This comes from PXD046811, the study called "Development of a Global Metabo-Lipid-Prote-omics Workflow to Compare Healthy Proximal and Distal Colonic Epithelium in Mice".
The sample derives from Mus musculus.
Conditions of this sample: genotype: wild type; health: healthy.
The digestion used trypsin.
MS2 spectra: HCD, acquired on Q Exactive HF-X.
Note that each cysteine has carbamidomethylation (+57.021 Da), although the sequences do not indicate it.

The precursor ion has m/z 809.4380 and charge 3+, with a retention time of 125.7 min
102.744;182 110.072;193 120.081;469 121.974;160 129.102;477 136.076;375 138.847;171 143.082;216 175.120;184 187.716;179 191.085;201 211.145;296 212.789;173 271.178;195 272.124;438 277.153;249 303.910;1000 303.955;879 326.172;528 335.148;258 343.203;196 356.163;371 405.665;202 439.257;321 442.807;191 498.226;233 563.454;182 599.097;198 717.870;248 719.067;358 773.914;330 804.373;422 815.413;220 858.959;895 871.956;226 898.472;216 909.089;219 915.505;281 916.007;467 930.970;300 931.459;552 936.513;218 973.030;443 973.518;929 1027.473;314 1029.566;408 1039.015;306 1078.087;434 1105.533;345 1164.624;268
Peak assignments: 120.081 = imm F, 129.102 = a2, 175.120 = y1, 271.178 = y2-NH3, 272.124 = b3, 326.172 = int. DPL, 439.257 = int. PLDL, 719.067 = y19 3+, 773.914 = y13 2+, 858.959 = y15 2+, 915.505 = y16 2+, 916.007 = y16 2+ M+1, 973.030 = y17 2+, 1029.566 = y18 2+, 1078.087 = y19 2+
Top candidate: VGDPLDLVALAEQVQKADEFIR
Reliability: 90%
Precursor mass error: +2.8 ppm | Share of listed intensity explained: 36% | Bonds covered: 7 of 21 | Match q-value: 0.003 | Protein: Uncharacterized protein C1orf50 homolog (Q5EBG8) | Residues: 50-71